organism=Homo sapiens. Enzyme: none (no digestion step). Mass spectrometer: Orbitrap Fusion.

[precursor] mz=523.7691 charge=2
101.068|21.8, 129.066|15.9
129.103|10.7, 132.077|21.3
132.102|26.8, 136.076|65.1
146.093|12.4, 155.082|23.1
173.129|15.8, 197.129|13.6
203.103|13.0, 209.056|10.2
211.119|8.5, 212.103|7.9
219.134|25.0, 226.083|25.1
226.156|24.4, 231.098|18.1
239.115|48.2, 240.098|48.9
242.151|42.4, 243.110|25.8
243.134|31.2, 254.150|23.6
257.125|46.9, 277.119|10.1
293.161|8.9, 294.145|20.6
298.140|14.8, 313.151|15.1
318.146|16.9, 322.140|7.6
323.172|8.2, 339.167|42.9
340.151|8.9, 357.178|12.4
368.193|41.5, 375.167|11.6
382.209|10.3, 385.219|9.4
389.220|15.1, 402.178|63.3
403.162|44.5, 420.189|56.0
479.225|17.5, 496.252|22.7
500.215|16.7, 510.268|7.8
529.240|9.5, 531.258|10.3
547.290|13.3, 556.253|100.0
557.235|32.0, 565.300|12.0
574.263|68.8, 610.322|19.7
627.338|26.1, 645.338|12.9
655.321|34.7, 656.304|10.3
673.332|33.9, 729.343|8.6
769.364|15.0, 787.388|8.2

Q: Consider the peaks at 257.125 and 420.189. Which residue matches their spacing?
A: The distance between the peaks is 163.064, which fits the residue mass of tyrosine (Y), 163.063.

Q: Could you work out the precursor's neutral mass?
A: 1045.524 Da; that is (m/z − 1.00728) times 2.

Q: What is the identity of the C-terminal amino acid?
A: L/I (leucine or isoleucine).

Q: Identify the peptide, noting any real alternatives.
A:
- QQYPGVNQL	confident, 99%

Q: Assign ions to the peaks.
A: 132.102 = y1+; 136.076 = imm. Y; 155.082 = int. PG; 239.115 = b2-H2O+; 240.098 = b2-NH3+; 242.151 = y2-H2O+; 243.110 = int. NQ; 243.134 = y2-NH3+; 254.150 = int. PGV; 257.125 = b2+; 318.146 = int. YPG; 357.178 = y3-NH3+; 368.193 = int. PGVN; 402.178 = b3-H2O+; 403.162 = b3-NH3+; 420.189 = b3+; 496.252 = int. PGVNQ; 500.215 = b4-NH3+; 556.253 = b5-H2O+; 557.235 = b5-NH3+; 574.263 = b5+; 610.322 = y6-NH3+; 645.338 = a6+; 655.321 = b6-H2O+; 656.304 = b6-NH3+; 673.332 = b6+; 769.364 = b7-H2O+